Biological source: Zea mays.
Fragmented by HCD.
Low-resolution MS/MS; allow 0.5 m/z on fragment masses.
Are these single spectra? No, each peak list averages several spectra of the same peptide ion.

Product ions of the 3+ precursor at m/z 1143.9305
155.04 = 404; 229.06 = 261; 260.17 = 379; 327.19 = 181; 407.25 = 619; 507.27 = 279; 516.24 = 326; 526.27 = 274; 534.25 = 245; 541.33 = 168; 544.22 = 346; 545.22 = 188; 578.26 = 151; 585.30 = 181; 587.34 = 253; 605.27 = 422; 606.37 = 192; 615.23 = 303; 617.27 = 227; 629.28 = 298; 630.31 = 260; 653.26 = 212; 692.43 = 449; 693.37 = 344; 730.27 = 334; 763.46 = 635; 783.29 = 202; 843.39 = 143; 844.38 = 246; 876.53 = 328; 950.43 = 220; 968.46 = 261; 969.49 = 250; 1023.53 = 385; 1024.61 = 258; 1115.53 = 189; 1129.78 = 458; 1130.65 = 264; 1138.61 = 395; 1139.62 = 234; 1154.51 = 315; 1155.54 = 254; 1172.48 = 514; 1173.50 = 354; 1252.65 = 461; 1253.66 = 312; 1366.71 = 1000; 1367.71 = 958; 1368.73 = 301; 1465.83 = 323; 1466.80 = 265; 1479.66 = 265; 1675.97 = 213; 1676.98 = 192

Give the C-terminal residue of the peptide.
Lysine, symbol K.

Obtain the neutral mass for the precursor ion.
3428.770 Da, calculated as (m/z − 1.00728) × 3.

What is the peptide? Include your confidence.
1. LGFSEVDYGFGPPIFAGPLVNNDFIASVVFLK (0.99)

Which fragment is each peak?
260.17 y2
407.25 y3
605.27 y5
692.43 y6
763.46 y7
876.53 y8
1023.53 y9
1138.61 y10
1252.65 y11
1366.71 y12
1465.83 y13
1675.97 y15
1129.78 y21++
534.25 b5
968.46 b9
1115.53 b10
1172.48 b11
1479.66 b14
587.34 y5-H2O
516.24 b5-H2O
730.27 b7-H2O
950.43 b9-H2O
1154.51 b11-H2O
606.37 y5 isotope
1024.61 y9 isotope
1139.62 y10 isotope
1155.54 b11-H2O isotope
1173.50 b11 isotope
1253.66 y11 isotope
1367.71 y12 isotope
1466.80 y13 isotope
1676.98 y15 isotope

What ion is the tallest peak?
That's y12 at m/z 1366.71, in other words the last 12 residues (NNDFIASVVFLK), charge 1+.

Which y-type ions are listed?
y2, y3, y5, y6, y7, y8, y9, y10, y11, y12, y13, y15 and y21.

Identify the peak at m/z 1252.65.
You are looking at y11 at m/z 1252.65, which corresponds to the last 11 residues (NDFIASVVFLK), charge 1+.

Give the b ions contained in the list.
b5, b9, b10, b11 and b14.